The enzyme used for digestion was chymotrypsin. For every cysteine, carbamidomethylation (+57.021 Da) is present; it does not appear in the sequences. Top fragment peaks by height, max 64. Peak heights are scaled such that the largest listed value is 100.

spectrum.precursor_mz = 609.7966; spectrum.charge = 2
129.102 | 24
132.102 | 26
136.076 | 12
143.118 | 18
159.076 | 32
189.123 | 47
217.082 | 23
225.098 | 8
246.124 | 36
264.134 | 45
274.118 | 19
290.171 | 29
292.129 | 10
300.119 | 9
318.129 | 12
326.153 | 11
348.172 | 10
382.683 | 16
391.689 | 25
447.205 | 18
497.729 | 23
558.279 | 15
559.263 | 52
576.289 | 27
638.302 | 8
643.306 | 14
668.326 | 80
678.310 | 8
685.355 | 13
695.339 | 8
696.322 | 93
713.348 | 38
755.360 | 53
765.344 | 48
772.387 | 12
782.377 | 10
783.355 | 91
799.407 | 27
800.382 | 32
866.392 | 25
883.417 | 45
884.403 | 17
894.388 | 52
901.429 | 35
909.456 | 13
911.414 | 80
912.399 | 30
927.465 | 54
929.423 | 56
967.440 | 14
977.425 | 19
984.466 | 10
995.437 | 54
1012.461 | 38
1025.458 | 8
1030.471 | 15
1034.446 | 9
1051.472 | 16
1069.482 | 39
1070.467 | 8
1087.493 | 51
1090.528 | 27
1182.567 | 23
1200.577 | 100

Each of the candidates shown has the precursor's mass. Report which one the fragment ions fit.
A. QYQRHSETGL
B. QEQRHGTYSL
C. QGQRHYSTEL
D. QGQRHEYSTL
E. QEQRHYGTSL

Candidate A. Ion matches (b and y): 14 for A, 3 for B, 3 for C, 3 for D and 3 for E.

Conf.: high, 99%
Fragment annotation:
132.102	y1
136.076	Imm-Y
159.076	internal TG
189.123	y2
217.082	internal SE
225.098	internal HS
264.134	a2
274.118	b2-H2O
290.171	y3
292.129	b2
300.119	internal SET-H2O
318.129	internal SET
348.172	b5-H2O^2
391.689	b6-H2O^2
558.279	b4-H2O
559.263	b4-NH3
576.289	b4
643.306	y6
685.355	a5
695.339	b5-H2O
696.322	b5-NH3
713.348	b5
772.387	a6
782.377	b6-H2O
783.355	b6-NH3
799.407	y7
800.382	b6
901.429	a7
909.456	y8-H2O
911.414	b7-H2O
912.399	b7-NH3
927.465	y8
929.423	b7
1012.461	b8-H2O
1030.471	b8
1069.482	b9-H2O
1070.467	b9-NH3
1087.493	b9
1090.528	y9